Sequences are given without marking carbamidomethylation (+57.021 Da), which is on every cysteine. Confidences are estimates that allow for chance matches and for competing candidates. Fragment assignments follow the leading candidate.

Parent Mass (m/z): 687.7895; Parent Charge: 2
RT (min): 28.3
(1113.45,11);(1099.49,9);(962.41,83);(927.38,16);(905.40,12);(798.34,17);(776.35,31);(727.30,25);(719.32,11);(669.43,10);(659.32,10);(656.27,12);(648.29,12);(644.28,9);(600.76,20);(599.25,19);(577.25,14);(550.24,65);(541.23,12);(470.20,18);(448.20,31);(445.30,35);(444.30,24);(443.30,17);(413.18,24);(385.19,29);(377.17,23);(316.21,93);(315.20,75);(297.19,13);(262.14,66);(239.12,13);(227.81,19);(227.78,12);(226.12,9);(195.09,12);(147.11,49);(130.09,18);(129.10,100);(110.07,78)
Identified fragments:
129.10  y(1)-H2O
962.41  y(10)
110.07  imm(H)
262.14  y(2)
550.24  y(11) 2+
147.11  y(1)
776.35  y(8)
448.20  y(4)
385.19  a(4)
727.30  b(8)
413.18  b(4)
377.17  y(3)
600.76  y(12) 2+
599.25  b(6)
470.20  b(5)
130.09  y(1)-NH3
798.34  b(9)
927.38  b(10)
577.25  y(5)
239.12  TH internal
905.40  y(9)
541.23  y(11)-H2O 2+
656.27  b(7)
195.09  HG internal
648.29  y(6)
719.32  y(7)
1113.45  b(12)
644.28  y(13) 2+
Ranked matches: {"SSTHGEGAAEADDK": "99%"}
Modifications: none
Calculated monoisotopic mass: 1373.5695 Da
Precursor error: -3.7 ppm
Share of listed intensity explained: 72%
Backbone bonds with an ion: 13 of 13
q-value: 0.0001
Precursor neutral mass: 1373.564 Da

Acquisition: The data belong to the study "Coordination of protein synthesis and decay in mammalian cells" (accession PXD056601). Biological source: Mus musculus. The protein sample was treated with trypsin for digestion. Which instrument and fragmentation? Orbitrap Exploris 480 and HCD.